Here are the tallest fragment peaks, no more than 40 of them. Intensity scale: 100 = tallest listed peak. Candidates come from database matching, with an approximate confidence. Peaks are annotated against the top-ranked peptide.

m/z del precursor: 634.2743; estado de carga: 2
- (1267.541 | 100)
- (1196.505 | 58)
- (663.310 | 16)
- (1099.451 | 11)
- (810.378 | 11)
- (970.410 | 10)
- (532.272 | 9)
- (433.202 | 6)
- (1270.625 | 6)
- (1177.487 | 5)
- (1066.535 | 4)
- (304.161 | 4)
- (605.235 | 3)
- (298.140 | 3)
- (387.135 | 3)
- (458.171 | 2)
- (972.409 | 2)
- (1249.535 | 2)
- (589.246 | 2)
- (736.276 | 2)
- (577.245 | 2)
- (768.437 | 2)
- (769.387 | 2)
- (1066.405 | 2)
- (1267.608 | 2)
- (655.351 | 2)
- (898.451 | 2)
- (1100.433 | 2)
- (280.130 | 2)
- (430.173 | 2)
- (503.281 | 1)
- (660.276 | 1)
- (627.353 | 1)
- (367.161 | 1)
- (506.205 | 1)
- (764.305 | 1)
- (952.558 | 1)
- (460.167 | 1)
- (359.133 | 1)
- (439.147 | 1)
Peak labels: y2 +ER at 304.161; y3 +E at 433.202; y4 +V at 532.272; y5 +M at 663.310; y6 +F at 810.378; y7 +C[+57.0215] at 970.410; y8 +E at 1099.451; y9 +P at 1196.505; b3 +APE at 298.140; b4 +C[+57.0215] at 458.171; b5 +F at 605.235; b6 +M at 736.276; b3-H2O at 280.130; a4 at 430.173; a5 at 577.245; precursor at 1267.541; internal-PEC[+57.0215] at 387.135; internal-C[+57.0215]FM at 439.147; internal-PEC[+57.0215]FMV at 764.305
Assignment: APEC[+57.0215]FMVEER [99%]
Molecular formula: C53H82N14O18S2 | Calculated monoisotopic mass: 1266.5373 Da | Error: -2.6 ppm | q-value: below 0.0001 | Source protein: Malate dehydrogenase (Oxaloacetate-decarboxylating) (NADP(+)) (Amuc_2106, B2UPN7) | Organism: Akkermansia muciniphila | Order not fixed by the main ion series: E9-R10

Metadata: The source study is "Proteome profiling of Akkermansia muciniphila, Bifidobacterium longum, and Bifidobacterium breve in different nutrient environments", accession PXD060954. Sample from Akkermansia muciniphila ATCC BAA-835. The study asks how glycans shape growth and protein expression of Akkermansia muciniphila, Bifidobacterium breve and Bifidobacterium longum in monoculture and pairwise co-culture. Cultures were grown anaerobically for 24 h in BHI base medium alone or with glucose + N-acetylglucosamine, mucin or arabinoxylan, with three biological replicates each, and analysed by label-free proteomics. Sample details: strain: ATCC BAA-835; treatment: monoculture; medium: BHI base medium; material: cell pellet; time: 24 h. Digestion of the proteins employed trypsin. The instrument in this experiment was timsTOF Pro.